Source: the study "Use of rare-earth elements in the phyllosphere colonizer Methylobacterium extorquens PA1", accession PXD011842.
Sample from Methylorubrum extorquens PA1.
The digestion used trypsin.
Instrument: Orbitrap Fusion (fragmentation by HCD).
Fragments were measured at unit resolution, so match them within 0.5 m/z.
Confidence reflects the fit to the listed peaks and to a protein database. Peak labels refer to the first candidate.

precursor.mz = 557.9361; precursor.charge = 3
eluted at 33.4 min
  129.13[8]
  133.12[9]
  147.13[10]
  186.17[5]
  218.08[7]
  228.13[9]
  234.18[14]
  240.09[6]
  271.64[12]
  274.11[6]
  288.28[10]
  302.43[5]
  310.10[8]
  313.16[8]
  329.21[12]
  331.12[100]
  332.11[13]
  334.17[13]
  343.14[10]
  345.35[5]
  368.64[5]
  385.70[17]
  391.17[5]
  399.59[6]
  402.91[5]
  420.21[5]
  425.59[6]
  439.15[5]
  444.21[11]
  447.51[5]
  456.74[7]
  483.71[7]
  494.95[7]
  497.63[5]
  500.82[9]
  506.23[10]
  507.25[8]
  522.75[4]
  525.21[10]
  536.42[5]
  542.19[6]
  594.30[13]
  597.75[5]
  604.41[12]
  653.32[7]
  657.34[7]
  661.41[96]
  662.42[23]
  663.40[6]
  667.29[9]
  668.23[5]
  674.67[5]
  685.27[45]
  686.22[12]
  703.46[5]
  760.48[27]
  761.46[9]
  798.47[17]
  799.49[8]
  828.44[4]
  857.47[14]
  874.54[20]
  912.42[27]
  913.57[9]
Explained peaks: y1 +K 147.13, y2 +S 234.18, y3 +P 331.12, y4 +I 444.21, y5 +C[Carbamidomethyl] 604.41, y6 +G 661.41, y7 +V 760.48, y8 +N 874.54, y12^2 653.32, y14^3 +HG 500.82, b3 +ATH 310.10, b6 +GGT 525.21, b7 +C[Carbamidomethyl] 685.27, b7^2 343.14, b8 +L 798.47, b9 +N 912.42, b9^2 456.74, b10^2 +V 506.23, y1-H2O 129.13, y3-H2O 313.16, y8-NH3 857.47, b7-H2O 667.29, y6 13C 662.42, b7 13C 686.22, y7 13C 761.46, b8 13C 799.49, b9 13C 913.57
Rank 1: ATHGGTC[Carbamidomethyl]LNVGC[Carbamidomethyl]IPSK, 0.99
Modifications: carbamidomethylation on C7 and carbamidomethylation on C12
Monoisotopic mass: 1670.7869 Da
Matched intensity: 67%
Bond coverage: 13 of 15
Precursor neutral mass: 1670.786 Da
Order taken from the database: A1-T2, G5-T6